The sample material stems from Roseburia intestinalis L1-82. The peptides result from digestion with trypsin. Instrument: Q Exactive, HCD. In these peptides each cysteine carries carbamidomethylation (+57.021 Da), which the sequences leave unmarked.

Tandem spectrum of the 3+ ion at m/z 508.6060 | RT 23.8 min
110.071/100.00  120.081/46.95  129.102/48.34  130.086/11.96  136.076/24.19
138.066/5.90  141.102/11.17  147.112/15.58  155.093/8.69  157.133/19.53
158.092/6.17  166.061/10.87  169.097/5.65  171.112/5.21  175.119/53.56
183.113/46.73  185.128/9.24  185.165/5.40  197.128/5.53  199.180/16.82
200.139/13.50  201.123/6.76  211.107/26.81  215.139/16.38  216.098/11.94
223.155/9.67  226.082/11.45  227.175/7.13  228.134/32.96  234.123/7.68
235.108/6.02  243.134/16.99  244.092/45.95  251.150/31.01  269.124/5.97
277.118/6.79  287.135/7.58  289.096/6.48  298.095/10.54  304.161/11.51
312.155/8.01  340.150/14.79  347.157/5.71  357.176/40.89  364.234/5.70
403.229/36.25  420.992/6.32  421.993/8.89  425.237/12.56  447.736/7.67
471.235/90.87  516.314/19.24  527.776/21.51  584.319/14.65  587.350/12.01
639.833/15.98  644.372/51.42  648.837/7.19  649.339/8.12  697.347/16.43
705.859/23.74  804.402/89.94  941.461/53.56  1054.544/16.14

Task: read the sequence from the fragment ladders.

The neutral mass of the precursor (m/z 508.6060, 3+) is 1522.796 Da.

With water plus a proton (19.018) as the starting point, the y ladder from the C-terminus reads:
y1 175.119: +156.101 = R
y2 304.161: +129.042 = E
y3 403.229: +99.068 = V
y4 516.314: +113.085 = L/I
y5 587.350: +71.036 = A
y6 644.372: +57.022 = G
y7 804.402: +160.030 = C(+57.02)
y8 941.461: +137.059 = H
y9 1054.544: +113.083 = L/I
Gap from the last y ion to MH+: 469.26 = a gap that this step does not resolve

b-ion ladder, read starting at the N-terminus, from a single proton (1.007):
b2 228.134: +227.127 = possibly A + R, or L/I + N, or Q + V
b3 357.176: +129.042 = E

From b 357.176, y 1054.544 and the neutral mass: 113.09 = L/I

Putting the steps together: [227.127 Da]ELLHCGALVER. This is not a full sequence. L stands for leucine or isoleucine, which have the same mass.

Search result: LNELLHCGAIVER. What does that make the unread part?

LN accounts for the 227.127 gap (calc. 227.127).
Calculated mass 1522.793 Da; observed 1522.796 Da.

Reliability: very strong, 99%
Peaks accounted for:
H immonium 110.071
AI-CO internal 157.133
y1-NH3+ 158.092
y1+ 175.119
AI internal 185.128
LL-CO internal 199.180
a2+ 200.139
b2-NH3+ 211.107
EL-CO internal 215.139
NE-CO internal 216.098
LH-CO internal 223.155
NE-H2O internal 226.082
LL internal 227.175
b2+ 228.134
EL internal 243.134
NE internal 244.092
LH internal 251.150
y2-NH3+ 287.135
CGA internal 289.096
HC internal 298.095
y2+ 304.161
b3-NH3+ 340.150
b3+ 357.176
LLH internal 364.234
y3+ 403.229
y8++ 471.235
y4+ 516.314
y9++ 527.776
y10++ 584.319
y5+ 587.350
y11-H2O++ 639.833
y6+ 644.372
y11++ 648.837
y11++ M+1 649.339
y12-NH3++ 697.347
y12++ 705.859
y7+ 804.402
y8+ 941.461
y9+ 1054.544